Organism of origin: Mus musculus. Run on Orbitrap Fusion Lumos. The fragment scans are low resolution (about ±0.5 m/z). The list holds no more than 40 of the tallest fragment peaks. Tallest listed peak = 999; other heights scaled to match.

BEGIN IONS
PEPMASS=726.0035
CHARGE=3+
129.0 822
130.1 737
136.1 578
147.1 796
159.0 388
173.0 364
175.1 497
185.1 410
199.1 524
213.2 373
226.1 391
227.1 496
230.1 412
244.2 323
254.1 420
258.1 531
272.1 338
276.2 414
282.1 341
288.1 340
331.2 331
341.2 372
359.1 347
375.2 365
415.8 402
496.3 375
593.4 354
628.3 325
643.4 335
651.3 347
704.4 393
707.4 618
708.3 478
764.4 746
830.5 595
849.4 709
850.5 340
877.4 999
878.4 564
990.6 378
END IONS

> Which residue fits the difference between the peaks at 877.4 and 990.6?
The difference is 113.2, which corresponds to leucine or isoleucine (L/I), residue mass 113.1.

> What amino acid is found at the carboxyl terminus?
Residue: lysine (K).

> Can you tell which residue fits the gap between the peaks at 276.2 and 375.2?
Gap 99.0: valine (V), residue mass 99.1.

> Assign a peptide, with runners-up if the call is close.
  RPGPSPDGLLEEGS(ph)PTMVEK, high

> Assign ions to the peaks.
129.0 is a1 or y1-18 | 147.1 is y1 | 226.1 is a2 | 254.1 is b2 | 276.2 is y2 | 375.2 is y3 | 704.4 is y6 | 764.4 is b8 | 877.4 is b9 | 878.4 is b9 isotope | 990.6 is b10

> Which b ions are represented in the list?
b2, b8, b9 and b10.

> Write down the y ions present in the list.
y1, y2, y3 and y6.